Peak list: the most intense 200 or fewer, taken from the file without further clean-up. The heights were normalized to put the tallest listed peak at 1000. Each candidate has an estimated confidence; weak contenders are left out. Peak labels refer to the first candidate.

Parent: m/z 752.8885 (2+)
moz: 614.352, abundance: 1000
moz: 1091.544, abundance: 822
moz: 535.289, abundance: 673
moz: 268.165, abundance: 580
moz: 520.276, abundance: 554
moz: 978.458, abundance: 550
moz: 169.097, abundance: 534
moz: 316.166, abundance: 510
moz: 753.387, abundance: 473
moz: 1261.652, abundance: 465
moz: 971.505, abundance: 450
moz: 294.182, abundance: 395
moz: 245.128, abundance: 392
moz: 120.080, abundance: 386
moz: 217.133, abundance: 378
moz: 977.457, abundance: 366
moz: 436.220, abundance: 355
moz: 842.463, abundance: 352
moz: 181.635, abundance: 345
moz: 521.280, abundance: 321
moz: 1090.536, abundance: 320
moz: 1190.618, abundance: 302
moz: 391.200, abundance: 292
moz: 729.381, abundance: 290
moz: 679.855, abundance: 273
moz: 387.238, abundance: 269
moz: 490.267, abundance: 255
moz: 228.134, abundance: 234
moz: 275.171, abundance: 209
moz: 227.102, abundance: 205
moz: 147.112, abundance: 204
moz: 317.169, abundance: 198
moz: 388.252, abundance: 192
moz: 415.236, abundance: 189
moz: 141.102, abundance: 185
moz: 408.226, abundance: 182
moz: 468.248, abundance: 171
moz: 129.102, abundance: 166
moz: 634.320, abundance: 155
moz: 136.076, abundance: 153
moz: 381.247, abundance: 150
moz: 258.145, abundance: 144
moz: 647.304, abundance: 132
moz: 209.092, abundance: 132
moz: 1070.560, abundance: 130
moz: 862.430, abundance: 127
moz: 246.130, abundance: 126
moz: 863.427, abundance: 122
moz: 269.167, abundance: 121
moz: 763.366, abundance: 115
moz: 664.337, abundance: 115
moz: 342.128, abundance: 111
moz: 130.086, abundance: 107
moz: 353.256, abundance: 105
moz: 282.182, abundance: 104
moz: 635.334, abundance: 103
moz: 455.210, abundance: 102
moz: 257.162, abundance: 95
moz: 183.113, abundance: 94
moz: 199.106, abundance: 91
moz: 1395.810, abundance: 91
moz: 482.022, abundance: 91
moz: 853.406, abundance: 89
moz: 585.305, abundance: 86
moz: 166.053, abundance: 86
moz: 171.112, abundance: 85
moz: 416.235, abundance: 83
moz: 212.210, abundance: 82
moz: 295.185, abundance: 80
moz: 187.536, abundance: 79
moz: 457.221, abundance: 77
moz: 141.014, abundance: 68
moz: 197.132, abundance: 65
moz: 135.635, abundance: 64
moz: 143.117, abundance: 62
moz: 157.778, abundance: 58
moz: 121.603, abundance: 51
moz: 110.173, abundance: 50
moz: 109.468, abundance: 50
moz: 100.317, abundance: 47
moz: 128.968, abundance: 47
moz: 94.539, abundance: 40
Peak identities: 147.112 y1+ +K | 294.182 y2+ +F | 520.276 y4+ +PE | 634.320 y5+ +N | 763.366 y6+ +E | 862.430 y7+ +V | 977.457 y8+ +D | 1090.536 y9+ +L | 245.128 b2+ +FP | 316.166 b3+ +A | 415.236 b4+ +V | 129.102 y1-H2O+ | 130.086 y1-NH3+ | 217.133 a2+ | 387.238 a4+ | 268.165 int PAV | 381.247 int PAVL | 120.080 imm. F | 246.130 b2+ isotope | 269.167 int PAV isotope | 295.185 y2+ isotope | 317.169 b3+ isotope | 416.235 b4+ isotope | 521.280 y4+ isotope | 863.427 y7+ isotope
Putative IDs:
* FPAVLDVENPEFK, 99%
Elemental formula: C71H105N15O21; Theoretical neutral mass: 1503.7609 Da; Precursor neutral mass: 1503.762 Da; Termini: one end was not made by the enzyme; Order not fixed by the main ion series: F1-P2, P10-E11

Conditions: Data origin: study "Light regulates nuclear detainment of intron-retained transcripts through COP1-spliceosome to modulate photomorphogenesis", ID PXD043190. Sample: Arabidopsis thaliana. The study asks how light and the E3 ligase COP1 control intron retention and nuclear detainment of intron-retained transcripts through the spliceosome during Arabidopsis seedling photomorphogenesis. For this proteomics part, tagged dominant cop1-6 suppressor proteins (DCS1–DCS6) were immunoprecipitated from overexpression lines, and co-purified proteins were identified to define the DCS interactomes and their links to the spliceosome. Immunoprecipitation of tagged DCS proteins, on-bead Lys-C/trypsin digestion, StageTip cleanup; Easy-nLC 1200 with a 35 cm C18 column, 75 min gradient; Orbitrap Eclipse DDA with HCD fragmentation and ion-trap MS2. Recorded for this sample: genotype: DCS1 overexpression (YFP tag); treatment: immunoprecipitation bait DCS1 (YFP tag). Proteolysis: trypsin. Precursors were fragmented using HCD.